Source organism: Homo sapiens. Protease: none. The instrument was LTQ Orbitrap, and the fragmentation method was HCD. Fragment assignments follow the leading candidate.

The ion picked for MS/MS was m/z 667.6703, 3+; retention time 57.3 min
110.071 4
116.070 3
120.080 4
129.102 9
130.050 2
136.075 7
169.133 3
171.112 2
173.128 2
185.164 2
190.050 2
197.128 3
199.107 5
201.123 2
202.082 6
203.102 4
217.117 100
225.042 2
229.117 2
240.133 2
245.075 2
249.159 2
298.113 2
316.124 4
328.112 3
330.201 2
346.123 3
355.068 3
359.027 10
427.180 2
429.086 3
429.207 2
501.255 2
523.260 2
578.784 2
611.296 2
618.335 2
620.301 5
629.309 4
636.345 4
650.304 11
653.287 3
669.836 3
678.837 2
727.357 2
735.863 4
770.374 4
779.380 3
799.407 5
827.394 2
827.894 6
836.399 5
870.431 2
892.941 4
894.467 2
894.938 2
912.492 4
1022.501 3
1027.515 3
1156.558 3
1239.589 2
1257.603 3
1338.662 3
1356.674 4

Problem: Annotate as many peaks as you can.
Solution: y2 217.117, imm(Y) 136.075, b14-NH3²⁺ 827.894, internal-NS 202.082, b14²⁺ 836.399, b6 799.407, y2-H2O 199.107, b10-H2O²⁺ 620.301, b5 636.345, b7 912.492, b15²⁺ 892.941, b13-H2O²⁺ 770.374, internal-NSN 316.124, imm(H) 110.071, b10²⁺ 629.309, b12²⁺ 735.863, b11 1356.674, b11-H2O²⁺ 669.836, b13²⁺ 779.380, b10 1257.603, b8 1027.515, b9 1156.558, internal-DET-H2O 328.112, b11-H2O 1338.662, internal-DET 346.123, b11²⁺ 678.837, internal-TV-CO 173.128, b5-H2O 618.335, internal-DE 245.075, b14-H2O²⁺ 827.394, internal-TV 201.123, b10-H2O 1239.589, b2-H2O 240.133, b4 523.260, internal-NSNI 429.207, y7-NH3 727.357, b9²⁺ 578.784, y3 330.201, internal-ID 229.117, internal-NSN-H2O 298.113

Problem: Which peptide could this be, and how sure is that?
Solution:
* EKHQLYIDETVNSNIPT 99%

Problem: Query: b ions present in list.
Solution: b4, b5, b6, b7, b8, b9, b10, b11, b12, b13, b14 and b15.

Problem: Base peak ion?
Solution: m/z 217.117 represents y2, namely the last 2 residues (PT), charge 1+.

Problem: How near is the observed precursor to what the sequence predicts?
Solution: Error +2.0 ppm vs. calculated m/z 667.6690.

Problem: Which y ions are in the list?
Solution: y2 and y3.